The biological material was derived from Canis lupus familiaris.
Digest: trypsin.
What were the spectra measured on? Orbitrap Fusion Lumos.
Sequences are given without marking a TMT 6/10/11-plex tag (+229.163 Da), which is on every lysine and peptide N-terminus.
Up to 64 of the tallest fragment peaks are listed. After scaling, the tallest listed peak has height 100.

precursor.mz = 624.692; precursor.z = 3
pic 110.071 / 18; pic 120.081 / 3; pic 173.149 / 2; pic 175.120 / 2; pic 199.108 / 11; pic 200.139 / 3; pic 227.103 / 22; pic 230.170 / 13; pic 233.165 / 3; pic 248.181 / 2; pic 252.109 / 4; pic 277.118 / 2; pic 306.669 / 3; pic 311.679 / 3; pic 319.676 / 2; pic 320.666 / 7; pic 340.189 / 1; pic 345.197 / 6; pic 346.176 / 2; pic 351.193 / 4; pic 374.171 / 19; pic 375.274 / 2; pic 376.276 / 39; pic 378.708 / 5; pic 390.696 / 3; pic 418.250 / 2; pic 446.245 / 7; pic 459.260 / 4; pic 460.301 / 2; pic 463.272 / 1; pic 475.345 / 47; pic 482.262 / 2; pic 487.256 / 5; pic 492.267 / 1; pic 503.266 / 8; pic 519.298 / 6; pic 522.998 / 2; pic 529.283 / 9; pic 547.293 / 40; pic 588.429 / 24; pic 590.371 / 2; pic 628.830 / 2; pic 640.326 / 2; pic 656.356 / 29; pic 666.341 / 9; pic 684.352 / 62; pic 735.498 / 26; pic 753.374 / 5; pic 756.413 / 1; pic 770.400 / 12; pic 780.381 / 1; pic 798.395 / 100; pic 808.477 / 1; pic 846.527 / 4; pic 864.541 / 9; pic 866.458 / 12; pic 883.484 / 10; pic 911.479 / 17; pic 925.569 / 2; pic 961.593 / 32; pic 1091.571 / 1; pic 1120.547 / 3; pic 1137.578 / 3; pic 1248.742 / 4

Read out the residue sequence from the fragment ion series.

The neutral mass calculated from the precursor m/z 624.692 and charge 3+ is 1871.054 Da.

Beginning at water plus a proton (19.018), read the y ions from the C-terminus:
y1 376.276: +357.258 = K(+229.16)
y2 475.345: +99.069 = V
y3 588.429: +113.084 = L/I
y4 735.498: +147.069 = F
y5 864.541: +129.043 = E
y6 961.593: +97.052 = P
MH+ exceeds the last y ion by 910.47, corresponding to residues not identified by this step

For the b series, read from the N-terminus and start from a proton (1.007):
b1 345.197: +344.190 = D with the terminal +229.16
b2 446.245: +101.048 = T
b3 547.293: +101.048 = T
b4 684.352: +137.059 = H
b5 798.395: +114.043 = N
b6 911.479: +113.084 = L/I
b8 1137.578: +226.099 = perhaps E + P (order unknown)

The peptide comes out as DTTHNLPEFIVK, calculated mass 1871.056 Da. These steps cannot tell L from I.

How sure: 99%
Interpreted peaks: y(1) 376.276, y(2) 475.345, y(3) 588.429, y(4) 735.498, y(5) 864.541, y(6) 961.593, b(1) 345.197, b(2) 446.245, b(3) 547.293, b(4) 684.352, b(5) 798.395, b(6) 911.479, b(8) 1137.578, y(5)-18 846.527, b(3)-18 529.283, b(4)-18 666.341, b(5)-18 780.381, b(5)-18^2 390.696, b(8)-17 1120.547, a(2) 418.250, a(3) 519.298, a(4) 656.356, a(5) 770.400, a(6) 883.484, internal PE-28 199.108, internal PE 227.103, internal HN 252.109, internal EF 277.118, internal LPE 340.189, internal PEF 374.171, internal LPEF 487.256, Imm-H 110.071, Imm-F 120.081, whole tag 230.170